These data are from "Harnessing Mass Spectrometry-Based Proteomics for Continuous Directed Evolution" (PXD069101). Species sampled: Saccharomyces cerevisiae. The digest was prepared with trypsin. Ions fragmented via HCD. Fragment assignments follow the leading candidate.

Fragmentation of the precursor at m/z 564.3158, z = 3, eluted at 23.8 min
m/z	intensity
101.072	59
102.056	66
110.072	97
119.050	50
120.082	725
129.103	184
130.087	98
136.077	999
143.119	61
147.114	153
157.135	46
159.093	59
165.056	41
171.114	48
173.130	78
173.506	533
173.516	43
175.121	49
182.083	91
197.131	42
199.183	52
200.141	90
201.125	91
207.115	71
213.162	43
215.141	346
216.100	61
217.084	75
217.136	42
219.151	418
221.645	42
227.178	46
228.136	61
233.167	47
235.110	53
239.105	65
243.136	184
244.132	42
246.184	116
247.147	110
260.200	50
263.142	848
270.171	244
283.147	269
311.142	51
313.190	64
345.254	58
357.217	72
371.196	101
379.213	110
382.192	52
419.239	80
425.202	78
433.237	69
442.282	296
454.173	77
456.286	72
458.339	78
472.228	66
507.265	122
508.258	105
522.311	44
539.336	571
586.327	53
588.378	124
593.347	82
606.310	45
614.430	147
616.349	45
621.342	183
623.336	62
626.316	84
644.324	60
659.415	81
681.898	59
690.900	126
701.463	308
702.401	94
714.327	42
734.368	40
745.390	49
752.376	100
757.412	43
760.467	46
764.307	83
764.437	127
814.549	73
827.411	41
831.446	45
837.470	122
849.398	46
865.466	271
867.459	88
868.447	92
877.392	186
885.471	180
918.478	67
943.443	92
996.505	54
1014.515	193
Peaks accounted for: 147.114 y1 +K | 246.184 y2 +V | 345.254 y3 +V | 173.130 y3(2+) | 458.339 y4 +L | 614.430 y6 +GV | 701.463 y7 +S | 814.549 y8 +L | 690.900 y14(2+) | 764.437 y15(2+) +F | 311.142 b2 +YF | 764.307 b7 | 877.392 b8 +L | 129.103 y1-H2O | 130.087 y1-NH3 | 681.898 y14-H2O(2+) | 283.147 a2 | 849.398 a8 | 244.132 int(SGV) | 357.217 int(LSGV) | 110.072 imm H | 120.082 imm F | 136.077 imm Y
Candidate: YFGGHSDLLSGVLVVK
Estimated confidence: almost certain
Modifications: none | Elemental formula: C79H123N19O22 | Theoretical neutral mass: 1689.9090 Da | Bond coverage: 10 of 15 | Protein match: Uncharacterized trans-sulfuration enzyme YHR112C (YHR112C, P38716) | Protein positions: 199-214